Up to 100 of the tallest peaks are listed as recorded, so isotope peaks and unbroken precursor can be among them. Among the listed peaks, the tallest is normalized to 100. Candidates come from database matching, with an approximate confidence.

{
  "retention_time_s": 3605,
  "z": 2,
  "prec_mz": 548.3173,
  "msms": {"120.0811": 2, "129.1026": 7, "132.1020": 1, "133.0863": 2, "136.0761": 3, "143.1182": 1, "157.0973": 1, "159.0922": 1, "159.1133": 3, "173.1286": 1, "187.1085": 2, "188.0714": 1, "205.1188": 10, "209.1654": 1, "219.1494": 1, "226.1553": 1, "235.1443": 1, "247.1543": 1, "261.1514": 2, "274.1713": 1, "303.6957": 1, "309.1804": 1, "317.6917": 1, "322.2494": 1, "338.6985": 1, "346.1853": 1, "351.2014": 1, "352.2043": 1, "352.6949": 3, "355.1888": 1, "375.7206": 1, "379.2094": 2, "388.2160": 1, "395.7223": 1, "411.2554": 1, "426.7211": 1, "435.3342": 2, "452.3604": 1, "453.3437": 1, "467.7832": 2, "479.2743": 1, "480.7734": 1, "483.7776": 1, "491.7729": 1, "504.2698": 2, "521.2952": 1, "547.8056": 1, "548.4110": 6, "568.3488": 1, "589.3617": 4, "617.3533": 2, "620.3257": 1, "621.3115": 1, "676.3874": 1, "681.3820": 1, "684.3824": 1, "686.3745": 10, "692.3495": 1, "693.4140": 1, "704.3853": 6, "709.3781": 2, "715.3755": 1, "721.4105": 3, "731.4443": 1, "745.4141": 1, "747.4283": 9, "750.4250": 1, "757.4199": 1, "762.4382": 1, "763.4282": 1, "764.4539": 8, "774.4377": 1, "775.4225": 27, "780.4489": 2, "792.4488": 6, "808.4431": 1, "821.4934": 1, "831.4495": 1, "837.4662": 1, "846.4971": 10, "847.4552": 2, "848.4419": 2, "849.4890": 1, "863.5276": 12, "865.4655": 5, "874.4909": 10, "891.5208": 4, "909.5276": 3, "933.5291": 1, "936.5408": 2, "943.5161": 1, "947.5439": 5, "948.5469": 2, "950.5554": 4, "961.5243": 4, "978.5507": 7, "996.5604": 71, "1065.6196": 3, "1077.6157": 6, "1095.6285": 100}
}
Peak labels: 205.1188 -> y2; 731.4443 -> y7; 521.2952 -> b4; 317.6917 -> b5++; 721.4105 -> b6; 792.4488 -> b7; 891.5208 -> b8; 978.5507 -> b9; 187.1085 -> y2-H2O; 504.2698 -> b4-NH3; 617.3533 -> b5-NH3; 309.1804 -> b5-NH3++; 704.3853 -> b6-NH3; 352.6949 -> b6-NH3++; 774.4377 -> b7-H2O; 775.4225 -> b7-NH3; 388.2160 -> b7-NH3++; 874.4909 -> b8-NH3; 961.5243 -> b9-NH3; 480.7734 -> b9-H2O++; 693.4140 -> a6; 764.4539 -> a7; 863.5276 -> a8; 950.5554 -> a9; 1095.6285 -> precursor
Interpretation: (pyro)-QPRRISAVSV (very likely, 90%)
PTMs: cyclisation to pyroglutamate on the N-terminus; Chemical formula: C47H82N16O14; Backbone bonds with an ion: 7 of 9

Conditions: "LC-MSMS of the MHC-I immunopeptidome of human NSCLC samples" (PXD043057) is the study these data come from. The analysed material came from Homo sapiens. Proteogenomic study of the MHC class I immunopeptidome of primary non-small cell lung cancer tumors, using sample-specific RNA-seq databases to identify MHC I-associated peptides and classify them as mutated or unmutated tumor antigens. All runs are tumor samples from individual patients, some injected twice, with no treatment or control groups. Protease: none. MS/MS acquired on orbitrap.